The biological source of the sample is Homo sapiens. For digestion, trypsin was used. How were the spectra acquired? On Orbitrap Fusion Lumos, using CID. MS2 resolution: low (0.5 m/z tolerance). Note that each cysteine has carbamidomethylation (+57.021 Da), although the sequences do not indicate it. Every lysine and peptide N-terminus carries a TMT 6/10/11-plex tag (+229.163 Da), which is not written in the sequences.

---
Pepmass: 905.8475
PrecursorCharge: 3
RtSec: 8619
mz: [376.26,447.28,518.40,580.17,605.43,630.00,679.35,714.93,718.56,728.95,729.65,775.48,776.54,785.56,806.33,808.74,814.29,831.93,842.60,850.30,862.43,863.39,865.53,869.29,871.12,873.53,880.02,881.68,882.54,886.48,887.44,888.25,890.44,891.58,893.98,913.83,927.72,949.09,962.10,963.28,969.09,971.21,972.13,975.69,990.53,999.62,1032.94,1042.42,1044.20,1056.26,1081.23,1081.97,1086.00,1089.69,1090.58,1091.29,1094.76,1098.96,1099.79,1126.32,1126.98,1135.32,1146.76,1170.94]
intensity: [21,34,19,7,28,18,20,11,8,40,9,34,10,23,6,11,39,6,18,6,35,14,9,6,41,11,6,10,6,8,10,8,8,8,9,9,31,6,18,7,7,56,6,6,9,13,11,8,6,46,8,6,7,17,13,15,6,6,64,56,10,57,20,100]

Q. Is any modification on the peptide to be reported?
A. Modifications to report: none.

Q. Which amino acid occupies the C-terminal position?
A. Lysine, written K.

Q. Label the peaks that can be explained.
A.
376.26 → y1 +K
447.28 → y2 +A
518.40 → y3 +A
605.43 → y4 +S
718.56 → y5 +L
775.48 → y6 +G
862.43 → y7 +S
1089.69 → y10 +GGI
1146.76 → y11 +G
729.65 → y14++ +VVI
1044.20 → y19++
630.00 → b10++
679.35 → b11++ +V
728.95 → b12++ +V
785.56 → b13++ +I
814.29 → b14++ +G
842.60 → b15++ +G
871.12 → b16++ +G
927.72 → b17++ +I
971.21 → b18++ +S
999.62 → b19++ +G
1056.26 → b20++ +L
1099.79 → b21++ +S
1135.32 → b22++ +A
1170.94 → b23++ +A
962.10 → b18-H2O++
990.53 → b19-H2O++
1126.32 → b22-H2O++
776.54 → y6 iso1
863.39 → y7 iso1
1090.58 → y10 iso1

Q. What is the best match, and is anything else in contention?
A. ASIAGHMFDVVVIGGGISGLSAAK (firm, 99%)